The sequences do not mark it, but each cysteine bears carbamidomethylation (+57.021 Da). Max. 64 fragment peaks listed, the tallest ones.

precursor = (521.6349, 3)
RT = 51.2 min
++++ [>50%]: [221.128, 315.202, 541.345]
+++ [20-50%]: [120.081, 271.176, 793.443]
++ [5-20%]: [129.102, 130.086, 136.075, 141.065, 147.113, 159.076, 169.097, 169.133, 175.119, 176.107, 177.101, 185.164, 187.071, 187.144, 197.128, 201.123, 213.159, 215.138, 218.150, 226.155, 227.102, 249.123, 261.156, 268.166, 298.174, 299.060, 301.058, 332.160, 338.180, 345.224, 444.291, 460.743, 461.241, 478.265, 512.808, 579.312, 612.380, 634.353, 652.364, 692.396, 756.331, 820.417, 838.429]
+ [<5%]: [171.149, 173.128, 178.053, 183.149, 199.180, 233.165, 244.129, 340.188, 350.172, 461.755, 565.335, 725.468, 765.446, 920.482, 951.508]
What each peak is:
175.119,y1 +R
345.224,y3 +AV
444.291,y4 +V
541.345,y5 +P
271.176,y5 2+
612.380,y6 +A
725.468,y7 +L
187.071,b2 +GE
838.429,b8
951.508,b9 +L
820.417,b8-H2O
159.076,a2
268.166,internal APV
340.188,internal PEL
565.335,internal PKPEL
652.364,internal PKPELS
Potential peptides:
  GEPKPELSLAPVAVR - 0.99
Modified residues: none
Elemental formula: C70H119N19O21
Precursor mass error: +0.1 ppm
Backbone bonds with an ion: 7 of 14
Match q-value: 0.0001
Measured neutral mass: 1561.883 Da

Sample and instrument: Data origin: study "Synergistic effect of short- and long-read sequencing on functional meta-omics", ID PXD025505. The proteins were cleaved with trypsin. Spectra from Q Exactive HF.